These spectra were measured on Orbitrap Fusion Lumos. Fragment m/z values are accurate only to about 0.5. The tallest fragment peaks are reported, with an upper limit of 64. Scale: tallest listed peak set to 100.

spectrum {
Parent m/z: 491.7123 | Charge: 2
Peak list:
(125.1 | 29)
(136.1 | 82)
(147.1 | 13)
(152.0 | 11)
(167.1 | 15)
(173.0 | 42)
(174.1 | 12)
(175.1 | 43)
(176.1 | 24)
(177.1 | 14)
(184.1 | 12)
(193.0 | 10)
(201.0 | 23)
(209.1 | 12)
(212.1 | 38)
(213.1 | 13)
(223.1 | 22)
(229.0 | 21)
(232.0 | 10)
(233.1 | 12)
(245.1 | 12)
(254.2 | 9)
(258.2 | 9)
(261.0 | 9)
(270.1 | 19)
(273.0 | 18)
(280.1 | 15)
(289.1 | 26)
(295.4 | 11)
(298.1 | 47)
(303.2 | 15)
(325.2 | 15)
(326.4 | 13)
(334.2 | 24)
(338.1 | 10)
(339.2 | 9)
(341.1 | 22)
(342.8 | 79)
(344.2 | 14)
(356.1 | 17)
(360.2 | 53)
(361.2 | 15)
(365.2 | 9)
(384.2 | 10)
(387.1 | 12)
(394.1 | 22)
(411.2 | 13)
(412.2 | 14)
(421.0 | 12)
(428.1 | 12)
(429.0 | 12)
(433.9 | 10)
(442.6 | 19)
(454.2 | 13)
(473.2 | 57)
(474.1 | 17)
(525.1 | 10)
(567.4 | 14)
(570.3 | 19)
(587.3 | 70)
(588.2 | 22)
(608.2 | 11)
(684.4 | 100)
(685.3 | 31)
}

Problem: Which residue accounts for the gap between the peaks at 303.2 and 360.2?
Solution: Observed difference: 57.0. Matching residue: glycine (G). Residue mass: 57.0.

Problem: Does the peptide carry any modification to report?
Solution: Yes, the peptide has phosphorylation on S1.

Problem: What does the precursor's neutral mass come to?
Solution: Mass (neutral) 981.410 Da, computed as (m/z − 1.00728) × 2.

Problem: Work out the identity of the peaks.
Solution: 175.1 (y1) | 303.2 (y3) | 360.2 (y4) | 473.2 (y5) | 587.3 (y6) | 684.4 (y7) | 342.8 (y7++) | 570.3 (y6-NH3) | 201.0 (b2-H3PO4) | 298.1 (b3-H3PO4) | 412.2 (b4-H3PO4) | 525.1 (b5-H3PO4) | 361.2 (y4 iso1) | 474.1 (y5 iso1) | 588.2 (y6 iso1) | 685.3 (y7 iso1)

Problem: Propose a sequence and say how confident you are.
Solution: S[Phospho]MPNLGAGR (confidence 99%)

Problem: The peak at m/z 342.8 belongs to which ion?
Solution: At m/z 342.8: y7++, corresponding to the last 7 residues (PNLGAGR), charge 2+.

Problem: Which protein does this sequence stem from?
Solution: Adhesion G protein-coupled receptor L2 (Adgrl2, Q8JZZ7), residues 1437 to 1445.

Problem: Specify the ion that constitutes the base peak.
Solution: m/z 684.4 corresponds to y7, i.e. the last 7 residues (PNLGAGR), charge 1+.